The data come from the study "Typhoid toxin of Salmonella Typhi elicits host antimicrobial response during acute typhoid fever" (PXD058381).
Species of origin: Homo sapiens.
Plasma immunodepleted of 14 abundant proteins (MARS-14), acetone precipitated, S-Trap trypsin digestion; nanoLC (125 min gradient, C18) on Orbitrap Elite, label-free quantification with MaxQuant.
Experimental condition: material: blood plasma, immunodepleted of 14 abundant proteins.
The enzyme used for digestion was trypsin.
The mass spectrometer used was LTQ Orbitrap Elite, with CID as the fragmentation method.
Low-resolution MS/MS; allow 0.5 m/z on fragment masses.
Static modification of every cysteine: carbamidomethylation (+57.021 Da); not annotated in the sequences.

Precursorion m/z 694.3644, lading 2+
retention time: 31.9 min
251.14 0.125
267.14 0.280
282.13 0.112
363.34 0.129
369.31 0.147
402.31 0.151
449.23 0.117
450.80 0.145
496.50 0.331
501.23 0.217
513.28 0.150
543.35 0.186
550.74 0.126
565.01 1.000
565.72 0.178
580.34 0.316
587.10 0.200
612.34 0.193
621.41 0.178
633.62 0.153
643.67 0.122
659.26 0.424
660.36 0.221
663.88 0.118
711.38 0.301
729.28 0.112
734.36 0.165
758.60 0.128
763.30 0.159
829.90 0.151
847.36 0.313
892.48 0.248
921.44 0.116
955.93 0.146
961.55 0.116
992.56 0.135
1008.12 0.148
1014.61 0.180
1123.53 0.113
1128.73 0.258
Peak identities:
y4	496.50
y5 +Y	659.26
y6 +V	758.60
y10++	580.34
b7	729.28
b8 +Y	892.48
b10 +VH	1128.73
b10++	565.01
b4-H2O	369.31
b6-H2O	612.34
b7-H2O	711.38
y5 isotope	660.36
Peptide call: [Formyl]-AETGDKVYVHLK (90%)
Monoisotopic mass: 1386.7143 Da
Mass error: -0.1 ppm
Matched intensity: 45%
Bonds covered: 5 of 11
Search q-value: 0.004
Protein: Ceruloplasmin (CP, P00450)
Protein positions: 99-110
Taxon: Homo sapiens
Precursor neutral mass: 1386.714 Da